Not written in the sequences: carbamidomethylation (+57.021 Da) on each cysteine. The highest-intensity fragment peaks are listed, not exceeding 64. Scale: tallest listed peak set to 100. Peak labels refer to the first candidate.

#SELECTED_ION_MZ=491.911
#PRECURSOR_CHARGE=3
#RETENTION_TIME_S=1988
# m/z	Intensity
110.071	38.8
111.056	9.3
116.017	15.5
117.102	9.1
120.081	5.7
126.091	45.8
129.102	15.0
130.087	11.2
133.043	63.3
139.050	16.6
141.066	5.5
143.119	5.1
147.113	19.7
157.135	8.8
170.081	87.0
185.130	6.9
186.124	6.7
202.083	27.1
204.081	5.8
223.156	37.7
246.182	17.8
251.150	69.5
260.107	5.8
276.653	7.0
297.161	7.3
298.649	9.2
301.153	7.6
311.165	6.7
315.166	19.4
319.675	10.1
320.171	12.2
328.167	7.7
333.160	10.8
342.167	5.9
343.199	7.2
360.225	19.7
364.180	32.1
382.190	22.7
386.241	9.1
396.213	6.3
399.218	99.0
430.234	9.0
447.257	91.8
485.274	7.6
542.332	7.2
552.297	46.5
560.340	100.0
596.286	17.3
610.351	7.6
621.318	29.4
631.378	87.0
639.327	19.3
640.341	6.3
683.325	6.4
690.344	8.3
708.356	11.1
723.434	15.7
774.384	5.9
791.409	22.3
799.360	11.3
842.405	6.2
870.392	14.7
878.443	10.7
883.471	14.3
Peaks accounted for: 147.113 = y1, 246.182 = y2, 360.225 = y3, 447.257 = y4, 560.340 = y5, 631.378 = y6, 791.409 = y7, 396.213 = y7++, 878.443 = y8, 251.150 = b2, 382.190 = b3, 596.286 = b4, 298.649 = b4++, 683.325 = b5, 342.167 = b5++, 129.102 = y1-H2O, 130.087 = y1-NH3, 343.199 = y3-NH3, 430.234 = y4-NH3, 542.332 = y5-H2O, 774.384 = y7-NH3, 364.180 = b3-H2O, 333.160 = b5-H2O++, 223.156 = a2, 157.135 = internal AL-CO, 185.130 = internal AL, 202.083 = internal SN, 301.153 = internal SNV, 315.166 = internal LSN, 110.071 = imm(H), 133.043 = imm(C(cam))
Peptide call: HIMK(+86.00)SCALSNVK
Confidence: 99%
Mods: malonylation on K4; Molecular formula: C61H104N18O20S2; Monoisotopic mass: 1472.7116 Da; Share of listed intensity explained: 59%; Bond coverage: 10 of 11; Protein's organism: Mus musculus; Observed mass: 1472.711 Da

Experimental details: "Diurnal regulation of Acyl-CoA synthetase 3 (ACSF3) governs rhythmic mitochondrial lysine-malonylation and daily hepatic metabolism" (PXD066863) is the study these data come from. The sample originates from Mus musculus. Experimental condition: material: liver; genotype: Acsf3 knockdown (sh-Acsf3); time: 21 hour; extract: anti-malonyl-lysine antibody enrichment; spike-in: heavy SILAC liver reference mix. Protein digestion was performed with trypsin. Instrument: Orbitrap Exploris 480; fragmentation: HCD.